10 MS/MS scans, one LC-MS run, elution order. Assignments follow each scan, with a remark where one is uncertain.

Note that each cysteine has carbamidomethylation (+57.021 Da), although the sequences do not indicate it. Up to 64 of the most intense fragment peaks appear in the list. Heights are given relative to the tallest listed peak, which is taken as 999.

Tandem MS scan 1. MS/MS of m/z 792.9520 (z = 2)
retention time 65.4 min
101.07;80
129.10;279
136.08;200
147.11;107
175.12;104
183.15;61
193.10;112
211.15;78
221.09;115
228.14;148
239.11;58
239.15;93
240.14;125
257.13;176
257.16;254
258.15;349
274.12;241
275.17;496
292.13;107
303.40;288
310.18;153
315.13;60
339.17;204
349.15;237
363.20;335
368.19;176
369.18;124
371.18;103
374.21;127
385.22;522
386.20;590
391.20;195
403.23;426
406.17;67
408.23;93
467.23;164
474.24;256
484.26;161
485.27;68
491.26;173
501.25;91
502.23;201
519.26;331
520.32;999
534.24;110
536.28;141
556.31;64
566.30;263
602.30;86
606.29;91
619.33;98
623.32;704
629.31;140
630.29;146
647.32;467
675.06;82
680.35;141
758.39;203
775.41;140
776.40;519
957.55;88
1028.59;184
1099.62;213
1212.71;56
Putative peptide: KENIAAGQNELLKR as its M+1 isotope (90%)
Elemental formula: C67H118N22O22
Cleavages seen: 6 of 13
Order not shown by the fragments: K1-E2, G7-K13
Explained peaks:
mz,ion
101.07,Q immonium
175.12,y1
240.14,b2-18
258.15,b2
485.27,b4
519.26,b10-18(2+)
556.31,b5
957.55,y8
1028.59,y9
1099.62,y10
1212.71,y11

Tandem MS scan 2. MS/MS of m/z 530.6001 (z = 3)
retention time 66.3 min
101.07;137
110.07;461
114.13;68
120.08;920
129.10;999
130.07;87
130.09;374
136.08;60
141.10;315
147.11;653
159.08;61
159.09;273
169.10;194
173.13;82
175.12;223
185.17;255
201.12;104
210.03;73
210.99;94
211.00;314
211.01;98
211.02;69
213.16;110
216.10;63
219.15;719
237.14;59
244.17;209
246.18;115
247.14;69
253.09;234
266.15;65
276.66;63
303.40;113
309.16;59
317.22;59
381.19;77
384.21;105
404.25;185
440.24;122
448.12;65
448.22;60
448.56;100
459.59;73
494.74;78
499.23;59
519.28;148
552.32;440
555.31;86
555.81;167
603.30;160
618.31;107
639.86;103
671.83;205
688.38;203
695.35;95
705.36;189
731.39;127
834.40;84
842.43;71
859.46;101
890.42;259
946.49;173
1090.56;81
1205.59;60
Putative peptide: FVHDKQEWDSAVK as its M+1 isotope (99%)
Elemental formula: C72H105N19O22
Cleavages seen: 10 of 12
Order not shown by the fragments: F1-V2, K5-Q6
Explained peaks:
mz,ion
101.07,Q immonium
110.07,H immonium
120.08,F immonium
129.10,y1-18
130.09,y1-17
147.11,y1
159.08,internal SA
159.09,W immonium
219.15,a2
237.14,internal VH
246.18,y2
247.14,b2
253.09,internal HD
317.22,y3
381.19,internal HDK
384.21,b3
404.25,y4
448.22,y11(3+)
448.56,y11(3+) M+1
499.23,b4
519.28,y5
603.30,y10(2+)
671.83,y11(2+)
705.36,y6
834.40,y7
1090.56,y9
1205.59,y10

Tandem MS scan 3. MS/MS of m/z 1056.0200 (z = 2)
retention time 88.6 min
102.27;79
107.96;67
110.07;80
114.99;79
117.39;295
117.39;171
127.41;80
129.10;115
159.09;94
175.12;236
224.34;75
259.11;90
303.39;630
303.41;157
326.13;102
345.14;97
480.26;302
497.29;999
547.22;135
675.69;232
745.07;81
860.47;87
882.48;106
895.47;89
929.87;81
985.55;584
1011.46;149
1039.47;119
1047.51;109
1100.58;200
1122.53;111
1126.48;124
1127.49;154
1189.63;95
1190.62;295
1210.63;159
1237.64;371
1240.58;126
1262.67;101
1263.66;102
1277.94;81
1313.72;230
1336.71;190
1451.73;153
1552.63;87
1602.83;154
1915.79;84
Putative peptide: TNEW[+15.9949]IDVHDPATNQVVTR (40%); other (60%)
Explained peaks:
mz,ion
110.07,H immonium
159.09,W immonium
175.12,y1
345.14,b3
547.22,b4
985.55,y9
1011.46,b8
1047.51,prec-17(2+)
1100.58,y10
1126.48,b9
1127.49,b9 M+1
1237.64,y11
1336.71,y12
1451.73,y13

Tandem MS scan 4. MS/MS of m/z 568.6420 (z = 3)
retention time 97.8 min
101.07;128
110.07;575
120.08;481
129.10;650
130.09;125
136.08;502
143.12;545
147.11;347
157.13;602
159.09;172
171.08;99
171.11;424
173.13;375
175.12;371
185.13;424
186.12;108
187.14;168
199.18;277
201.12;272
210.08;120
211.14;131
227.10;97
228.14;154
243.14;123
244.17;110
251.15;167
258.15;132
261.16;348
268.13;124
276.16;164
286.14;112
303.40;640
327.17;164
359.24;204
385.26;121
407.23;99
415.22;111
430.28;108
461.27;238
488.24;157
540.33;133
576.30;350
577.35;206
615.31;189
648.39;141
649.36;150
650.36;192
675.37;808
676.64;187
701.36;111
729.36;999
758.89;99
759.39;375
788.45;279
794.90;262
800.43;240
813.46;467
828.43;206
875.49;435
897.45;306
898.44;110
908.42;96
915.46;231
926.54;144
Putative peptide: ERESLNVSIVDSINK as its M+1 isotope (99%)
Elemental formula: C71H123N21O27
Cleavages seen: 9 of 14
Order not shown by the fragments: E1-L5, S12-I13
Explained peaks:
mz,ion
129.10,y1-18
130.09,y1-17
147.11,y1
261.16,y2
415.22,internal SIVD
461.27,y4
576.30,y5
615.31,b5
675.37,y6
701.36,a6
729.36,b6
788.45,y7
800.43,a7
828.43,b7
875.49,y8
897.45,b8-18
898.44,b8-17
915.46,b8

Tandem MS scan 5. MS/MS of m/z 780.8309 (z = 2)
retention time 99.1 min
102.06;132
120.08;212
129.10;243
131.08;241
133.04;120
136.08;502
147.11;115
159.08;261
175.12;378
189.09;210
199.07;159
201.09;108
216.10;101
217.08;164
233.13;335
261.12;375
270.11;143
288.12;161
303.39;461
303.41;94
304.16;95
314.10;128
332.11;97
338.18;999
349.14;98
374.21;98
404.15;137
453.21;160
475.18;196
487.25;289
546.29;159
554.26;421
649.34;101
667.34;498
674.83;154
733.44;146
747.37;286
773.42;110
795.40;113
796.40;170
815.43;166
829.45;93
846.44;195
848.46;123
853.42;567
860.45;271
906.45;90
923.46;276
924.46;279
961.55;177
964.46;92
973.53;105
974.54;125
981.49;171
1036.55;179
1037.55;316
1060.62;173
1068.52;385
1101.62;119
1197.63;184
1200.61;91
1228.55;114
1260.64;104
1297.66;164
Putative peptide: DTDCSQWLTDYR as its M+1 isotope (99%)
Elemental formula: C65H94N18O25S
Cleavages seen: 10 of 11
Order not shown by the fragments: D1-T2
Explained peaks:
mz,ion
133.04,C(cam) immonium
136.08,Y immonium
175.12,y1
189.09,a2
199.07,b2-18
217.08,b2
314.10,b3-18
332.11,b3
338.18,y2
453.21,y3
554.26,y4
649.34,y5-18
667.34,y5
853.42,y6
964.46,y7-17
981.49,y7
1068.52,y8
1228.55,y9

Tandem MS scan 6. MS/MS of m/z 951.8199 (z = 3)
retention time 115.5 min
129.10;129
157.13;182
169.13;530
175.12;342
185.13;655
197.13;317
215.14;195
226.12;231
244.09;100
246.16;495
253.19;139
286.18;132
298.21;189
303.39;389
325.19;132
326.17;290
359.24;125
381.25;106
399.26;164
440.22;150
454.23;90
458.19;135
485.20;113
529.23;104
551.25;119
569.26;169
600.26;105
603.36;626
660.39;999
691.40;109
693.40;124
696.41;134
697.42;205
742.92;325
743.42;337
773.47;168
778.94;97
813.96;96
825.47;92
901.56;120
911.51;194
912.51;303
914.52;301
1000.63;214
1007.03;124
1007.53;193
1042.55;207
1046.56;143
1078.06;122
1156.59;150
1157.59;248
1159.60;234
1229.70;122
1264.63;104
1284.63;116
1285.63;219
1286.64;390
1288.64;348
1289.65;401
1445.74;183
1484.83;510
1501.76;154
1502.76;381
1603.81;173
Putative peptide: GAPVEN[+0.9840]EAAAEDAAAPASGGDVKIPQLFR as its M+1 isotope (45%); GAPVENEAAAEDAAAPASGGDVKIPQLFR as its M+2 isotope (40%)
A deamidated peptide is hard to tell from a heavier isotope of the unmodified one.
Explained peaks, taking the likeliest candidate:
mz,ion
175.12,y1
226.12,b3
325.19,b4
326.17,internal PVE
454.23,b5
485.20,internal PASGGD
551.25,b6-18
569.26,b6
660.39,y5
742.92,y14(2+)
743.42,y14(2+) M+1
773.47,y6
813.96,y16(2+)
901.56,y7
1000.63,y8
1007.03,y20(2+)
1007.53,y20(2+) M+1
1042.55,y21(2+)
1078.06,y22(2+)
1229.70,y11
1264.63,y25(2+)
1484.83,y14

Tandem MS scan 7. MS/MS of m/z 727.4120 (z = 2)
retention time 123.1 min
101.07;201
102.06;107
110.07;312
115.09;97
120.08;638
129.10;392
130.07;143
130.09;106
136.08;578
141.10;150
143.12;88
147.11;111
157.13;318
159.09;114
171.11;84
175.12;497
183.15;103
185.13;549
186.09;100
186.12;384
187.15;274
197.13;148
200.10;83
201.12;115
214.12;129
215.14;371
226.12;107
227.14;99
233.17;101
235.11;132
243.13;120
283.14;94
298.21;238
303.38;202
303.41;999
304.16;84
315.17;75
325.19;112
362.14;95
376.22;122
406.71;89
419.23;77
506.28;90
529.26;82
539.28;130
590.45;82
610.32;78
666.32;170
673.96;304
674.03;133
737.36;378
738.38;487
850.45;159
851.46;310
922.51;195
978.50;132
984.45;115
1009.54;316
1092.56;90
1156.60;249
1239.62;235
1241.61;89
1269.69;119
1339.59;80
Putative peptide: AIIFSALGAAYGTAK (99%)
Elemental formula: C68H108N16O19
Cleavages seen: 10 of 14
Cleavage: one end was not made by the enzyme
Order not shown by the fragments: A1-I2, G8-A9, G12-A14
Explained peaks:
mz,ion
120.08,F immonium
129.10,y1-18
130.09,y1-17
136.08,Y immonium
147.11,y1
157.13,a2
185.13,b2
200.10,internal GAA
201.12,y2-17
298.21,b3
376.22,y4
419.23,internal IFSA
539.28,y5
610.32,y6
738.38,y8
851.46,y9
922.51,y10
1009.54,y11
1156.60,y12
1269.69,y13

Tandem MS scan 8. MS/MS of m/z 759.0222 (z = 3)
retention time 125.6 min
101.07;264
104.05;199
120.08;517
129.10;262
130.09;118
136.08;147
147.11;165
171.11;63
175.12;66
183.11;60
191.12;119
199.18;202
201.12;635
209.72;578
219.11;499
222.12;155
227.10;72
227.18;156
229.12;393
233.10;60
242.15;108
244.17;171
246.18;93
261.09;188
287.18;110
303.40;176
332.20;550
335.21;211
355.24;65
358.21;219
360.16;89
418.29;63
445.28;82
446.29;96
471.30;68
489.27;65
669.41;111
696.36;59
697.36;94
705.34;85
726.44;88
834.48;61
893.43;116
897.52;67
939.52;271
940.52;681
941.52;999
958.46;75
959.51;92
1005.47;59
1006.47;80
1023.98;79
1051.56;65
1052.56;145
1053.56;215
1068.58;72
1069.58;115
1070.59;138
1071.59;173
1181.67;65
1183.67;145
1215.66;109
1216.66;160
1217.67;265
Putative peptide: DLMEFFDDKKNWSENEVK as its M+1 isotope (90%)
Elemental formula: C101H148N24O34S
Cleavages seen: 8 of 17
Order not shown by the fragments: D1-L2, F5-K10, N11-W12, S13-E14, N15-E16
Explained peaks:
mz,ion
104.05,M immonium
120.08,F immonium
129.10,y1-18
130.09,y1-17
147.11,y1
201.12,a2
229.12,b2
246.18,y2
360.16,b3
489.27,y4
705.34,y6
893.43,y14(2+)
1005.47,y8
1006.47,y8 M+1

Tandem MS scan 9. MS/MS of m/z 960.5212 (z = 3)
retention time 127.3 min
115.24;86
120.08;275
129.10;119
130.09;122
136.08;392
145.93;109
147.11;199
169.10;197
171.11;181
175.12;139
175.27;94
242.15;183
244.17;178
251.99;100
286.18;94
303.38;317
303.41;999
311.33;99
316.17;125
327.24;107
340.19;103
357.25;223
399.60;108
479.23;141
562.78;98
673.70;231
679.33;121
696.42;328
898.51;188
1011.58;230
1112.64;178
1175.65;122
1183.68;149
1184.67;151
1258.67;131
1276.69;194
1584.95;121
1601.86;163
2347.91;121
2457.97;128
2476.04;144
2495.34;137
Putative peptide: IRAGGAGIPAFYTPTGYATLVQEGGAPIK as its M+3 isotope (90%)
Elemental formula: C132H206N34O38
Cleavages seen: 8 of 28
Order not shown by the fragments: I1-I8, P9-F11, Y12-T13, P14-Y17, T19-L20, V21-A26, P27-I28
Explained peaks:
mz,ion
120.08,F immonium
129.10,y1-18
130.09,y1-17
136.08,Y immonium
147.11,y1
242.15,internal AGI
316.17,internal PAF
357.25,y3
479.23,internal PAFY
696.42,b8
898.51,y9
1011.58,b11
1112.64,y11
1183.68,y12
1258.67,b13-17
1601.86,y16

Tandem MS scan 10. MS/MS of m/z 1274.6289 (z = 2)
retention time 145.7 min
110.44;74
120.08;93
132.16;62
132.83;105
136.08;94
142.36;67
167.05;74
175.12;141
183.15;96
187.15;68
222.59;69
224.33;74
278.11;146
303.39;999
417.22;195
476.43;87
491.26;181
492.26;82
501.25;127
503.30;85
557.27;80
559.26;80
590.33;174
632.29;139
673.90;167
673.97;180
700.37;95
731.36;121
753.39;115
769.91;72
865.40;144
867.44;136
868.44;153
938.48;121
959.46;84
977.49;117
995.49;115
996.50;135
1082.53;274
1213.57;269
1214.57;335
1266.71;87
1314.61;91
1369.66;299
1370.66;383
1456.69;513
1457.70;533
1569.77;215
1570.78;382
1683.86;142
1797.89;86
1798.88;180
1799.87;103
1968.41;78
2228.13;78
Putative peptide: GYGLGAMVDILSGVMSGANYSTQVR as its M+2 isotope (99%)
Elemental formula: C109H176N30O36S2
Cleavages seen: 14 of 24
Order not shown by the fragments: G1-G3, L4-V8, D9-I10, G13-V14, T22-V24
Explained peaks:
mz,ion
136.08,Y immonium
175.12,y1
278.11,b3
501.25,b6-18
503.30,y4
590.33,y5
632.29,b7-18
731.36,b8-18
753.39,y6
867.44,y7
868.44,y7 M+1
938.48,y8
959.46,b10-18
977.49,b10
995.49,y9
996.50,y9 M+1
1082.53,y10
1213.57,y11
1214.57,y11 M+1
1369.66,y13
1370.66,y13 M+1
1456.69,y14
1457.70,y14 M+1
1569.77,y15
1570.78,y15 M+1
1797.89,y17
1798.88,y17 M+1

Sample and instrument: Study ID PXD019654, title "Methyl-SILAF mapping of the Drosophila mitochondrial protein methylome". In terms of species, the sample is from Drosophila melanogaster. Cleaved with trypsin. Tandem mass spectra were obtained by HCD.